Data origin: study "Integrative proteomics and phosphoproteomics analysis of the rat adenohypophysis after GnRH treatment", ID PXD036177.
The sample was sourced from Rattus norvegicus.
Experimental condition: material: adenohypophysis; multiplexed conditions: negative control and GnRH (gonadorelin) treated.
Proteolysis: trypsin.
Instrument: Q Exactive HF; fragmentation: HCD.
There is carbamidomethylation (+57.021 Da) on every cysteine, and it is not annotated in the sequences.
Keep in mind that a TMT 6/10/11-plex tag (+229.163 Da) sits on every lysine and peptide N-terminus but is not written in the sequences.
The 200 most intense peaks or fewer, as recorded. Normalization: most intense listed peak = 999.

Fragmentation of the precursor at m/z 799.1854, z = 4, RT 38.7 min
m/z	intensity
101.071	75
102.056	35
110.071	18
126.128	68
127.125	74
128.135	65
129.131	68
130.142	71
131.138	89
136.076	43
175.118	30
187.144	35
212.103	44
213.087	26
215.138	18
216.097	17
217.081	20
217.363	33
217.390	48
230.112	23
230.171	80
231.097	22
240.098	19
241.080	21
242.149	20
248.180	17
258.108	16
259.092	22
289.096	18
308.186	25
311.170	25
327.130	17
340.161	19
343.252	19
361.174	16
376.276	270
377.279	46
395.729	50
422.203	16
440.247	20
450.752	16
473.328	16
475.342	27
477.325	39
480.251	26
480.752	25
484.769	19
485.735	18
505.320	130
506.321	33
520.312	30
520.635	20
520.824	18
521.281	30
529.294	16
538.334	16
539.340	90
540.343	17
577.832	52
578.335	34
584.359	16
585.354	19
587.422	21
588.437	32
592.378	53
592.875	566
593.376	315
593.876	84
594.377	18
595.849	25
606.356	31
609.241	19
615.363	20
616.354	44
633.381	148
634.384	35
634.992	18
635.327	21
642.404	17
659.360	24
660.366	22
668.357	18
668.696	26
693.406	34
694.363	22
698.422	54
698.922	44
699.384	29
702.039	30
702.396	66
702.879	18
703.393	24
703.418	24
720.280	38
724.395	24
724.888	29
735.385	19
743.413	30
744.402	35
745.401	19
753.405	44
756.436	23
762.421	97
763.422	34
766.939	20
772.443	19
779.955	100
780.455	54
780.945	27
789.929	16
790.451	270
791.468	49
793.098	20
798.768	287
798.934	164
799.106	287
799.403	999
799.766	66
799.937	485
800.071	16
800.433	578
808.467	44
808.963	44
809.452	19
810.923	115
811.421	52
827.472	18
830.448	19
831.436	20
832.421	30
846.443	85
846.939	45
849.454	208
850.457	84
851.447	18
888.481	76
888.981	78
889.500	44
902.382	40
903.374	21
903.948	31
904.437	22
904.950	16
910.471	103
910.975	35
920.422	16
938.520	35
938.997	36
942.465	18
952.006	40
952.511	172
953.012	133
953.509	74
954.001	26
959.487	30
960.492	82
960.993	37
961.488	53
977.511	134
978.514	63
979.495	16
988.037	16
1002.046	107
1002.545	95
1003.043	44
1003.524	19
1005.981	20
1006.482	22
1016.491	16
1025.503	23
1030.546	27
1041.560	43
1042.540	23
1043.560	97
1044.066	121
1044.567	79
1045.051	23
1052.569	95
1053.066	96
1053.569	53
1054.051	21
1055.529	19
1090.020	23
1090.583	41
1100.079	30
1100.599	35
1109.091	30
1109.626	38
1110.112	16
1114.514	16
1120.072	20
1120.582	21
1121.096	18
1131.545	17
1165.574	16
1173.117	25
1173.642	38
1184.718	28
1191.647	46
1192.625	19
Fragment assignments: 101.071 [Imm-Q] | 102.056 [Imm-E] | 126.128 [tag reporter] | 127.125 [tag reporter] | 128.135 [tag reporter] | 129.131 [tag reporter] | 130.142 [tag reporter] | 131.138 [tag reporter] | 136.076 [Imm-Y] | 187.144 [internal TI-CO] | 212.103 [internal PN] | 215.138 [internal TI] | 216.097 [internal QS] | 217.081 [internal SE] | 230.112 [internal EQ-CO] | 230.171 [intact tag] | 240.098 [internal EQ-H2O] | 242.149 [internal IQ] | 258.108 [internal EQ] | 289.096 [internal CQ] | 308.186 [y3-H2O^2] | 343.252 [b1] | 376.276 [y1] | 377.279 [y1 M+1] | 480.251 [y6-H2O^2] | 480.752 [y6-H2O^2 M+1] | 505.320 [y2] | 506.321 [y2 M+1] | 584.359 [b7-NH3^2] | 592.875 [b7^2] | 593.376 [b7^2 M+1] | 593.876 [b7^2 M+2] | 594.377 [b7^2 M+3] | 615.363 [y3-H2O] | 616.354 [y3-NH3] | 633.381 [y3] | 634.384 [y3 M+1] | 642.404 [b4] | 698.422 [b9^2] | 698.922 [b9^2 M+1] | 720.280 [internal PNYGCQ] | 762.421 [y4] | 763.422 [y4 M+1] | 779.955 [b10^2] | 780.455 [b10^2 M+1] | 808.467 [b11^2] | 808.963 [b11^2 M+1] | 831.436 [y5-H2O] | 832.421 [y5-NH3] | 849.454 [y5] | 850.457 [y5 M+1] | 851.447 [y18^3] | 888.481 [b12^2] | 888.981 [b12^2 M+1] | 952.511 [b13^2] | 953.012 [b13^2 M+1] | 953.509 [b13^2 M+2] | 960.492 [y6-NH3] | 961.488 [y6-NH3 M+1] | 977.511 [y6] | 978.514 [y6 M+1] | 1002.046 [b14^2] | 1002.545 [b14^2 M+1] | 1003.043 [b14^2 M+2] | 1043.560 [b15-H2O^2] | 1044.066 [b15-H2O^2 M+1] | 1044.567 [b15-H2O^2 M+2] | 1052.569 [b15^2] | 1053.066 [b15^2 M+1] | 1053.569 [b15^2 M+2] | 1100.599 [b16-NH3^2] | 1173.642 [y8-H2O] | 1191.647 [y8]
Interpretation: ILGENAKPNYGCQVTIQSEQEK
Reliability: near certain
Precursor mass error: +2.1 ppm
Share of listed intensity explained: 45%
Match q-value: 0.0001
Protein match: Activating signal cointegrator 1 complex subunit 3 (Ascc3, F1LPQ2)
Protein positions: 313-334